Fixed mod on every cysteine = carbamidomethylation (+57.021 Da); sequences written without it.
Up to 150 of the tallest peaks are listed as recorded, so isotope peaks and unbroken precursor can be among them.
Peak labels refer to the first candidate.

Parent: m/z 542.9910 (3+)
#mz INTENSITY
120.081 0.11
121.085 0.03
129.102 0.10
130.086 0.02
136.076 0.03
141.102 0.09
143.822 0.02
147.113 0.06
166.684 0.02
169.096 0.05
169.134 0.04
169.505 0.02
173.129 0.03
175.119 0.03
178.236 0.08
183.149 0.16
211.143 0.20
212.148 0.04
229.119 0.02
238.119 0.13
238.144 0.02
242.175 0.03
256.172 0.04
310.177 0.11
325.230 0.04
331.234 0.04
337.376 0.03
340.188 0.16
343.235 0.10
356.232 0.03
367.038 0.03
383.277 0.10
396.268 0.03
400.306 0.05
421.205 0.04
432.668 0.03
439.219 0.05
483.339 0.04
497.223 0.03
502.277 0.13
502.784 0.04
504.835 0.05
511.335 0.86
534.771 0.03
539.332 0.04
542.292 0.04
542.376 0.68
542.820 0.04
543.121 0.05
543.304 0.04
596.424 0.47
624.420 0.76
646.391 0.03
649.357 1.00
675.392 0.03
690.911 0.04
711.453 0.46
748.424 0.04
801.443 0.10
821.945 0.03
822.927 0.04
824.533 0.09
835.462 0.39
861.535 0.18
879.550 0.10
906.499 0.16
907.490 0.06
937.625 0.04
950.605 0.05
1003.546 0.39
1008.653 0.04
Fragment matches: y1-H2O (129.10) | y1-NH3 (130.09) | imm Y (136.08) | internal PA-CO (141.10) | y1 (147.11) | internal PA (169.10) | internal LP-CO (183.15) | internal LP (211.14) | internal LP iso1 (212.15) | b4^2+ (256.17) | y2 (310.18) | internal PIE (340.19) | b3 (383.28) | y3-H2O (421.21) | y3 (439.22) | a4 (483.34) | y9^2+ (502.28) | b4 (511.34) | a5 (596.42) | b5 (624.42) | y5 (649.36) | y6 (748.42) | y7 (835.46) | b8-H2O (861.54) | b8 (879.55) | y8 (906.50) | y9 (1003.55)
Possible peptides:
1) RILQLPASVPIEYK (prob. 0.99)
Chemical formula: C76H127N19O20
Theoretical neutral mass: 1625.9505 Da
Matched intensity: 66%
Protein's organism: Trichoplusia ni

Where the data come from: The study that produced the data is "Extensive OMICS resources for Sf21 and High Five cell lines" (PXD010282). The study's record names Spodoptera frugiperda and Trichoplusia ni. Sample details: strain: High Five; material: cells; extract: tryptic peptides, high pH reversed-phase prefractionated; method: MaxQuant Andromeda peak list, HCD FTMS. Enzyme: trypsin. Peaks come from MaxQuant's processed lists, in which most multiply charged fragments are given as 1+.